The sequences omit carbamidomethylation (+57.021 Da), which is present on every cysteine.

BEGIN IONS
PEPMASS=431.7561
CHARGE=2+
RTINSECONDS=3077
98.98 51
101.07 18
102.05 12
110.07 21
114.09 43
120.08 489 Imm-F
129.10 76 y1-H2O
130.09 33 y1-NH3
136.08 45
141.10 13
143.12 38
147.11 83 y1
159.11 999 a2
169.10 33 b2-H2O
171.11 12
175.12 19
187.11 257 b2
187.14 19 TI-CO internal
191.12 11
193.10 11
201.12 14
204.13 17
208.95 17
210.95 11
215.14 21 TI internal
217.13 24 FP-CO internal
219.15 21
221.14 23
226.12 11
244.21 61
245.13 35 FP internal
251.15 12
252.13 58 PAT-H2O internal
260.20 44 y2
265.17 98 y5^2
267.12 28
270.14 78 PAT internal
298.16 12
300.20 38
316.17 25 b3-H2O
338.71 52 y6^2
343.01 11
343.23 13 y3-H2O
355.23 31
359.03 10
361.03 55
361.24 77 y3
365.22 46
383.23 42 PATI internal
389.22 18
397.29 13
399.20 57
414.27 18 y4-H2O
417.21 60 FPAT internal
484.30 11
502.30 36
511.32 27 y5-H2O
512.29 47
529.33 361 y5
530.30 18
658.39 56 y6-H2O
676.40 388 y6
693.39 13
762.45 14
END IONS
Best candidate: SVFPATIK
Certainty: high
Elemental formula: C41H67N9O11 | Theoretical neutral mass: 861.4960 Da | Precursor mass error: +1.9 ppm | Matched intensity: 79% | Backbone bonds with an ion: 5 of 7 | Taxon: Entamoeba histolytica | Order not fixed by the main ion series: S1-V2, P4-A5

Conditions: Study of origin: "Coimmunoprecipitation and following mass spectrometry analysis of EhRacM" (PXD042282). Sample species: Entamoeba histolytica HM-1:IMSS. Experimental condition: strain: HM-1:IMSS; material: trophozoites; genotype: empty vector (pEhEx-HA mock); treatment: DSP crosslinking; medium: BIS medium; extract: anti-HA co-immunoprecipitation eluate. The proteins underwent trypsin digestion. For these measurements the instrument was Orbitrap Fusion Lumos.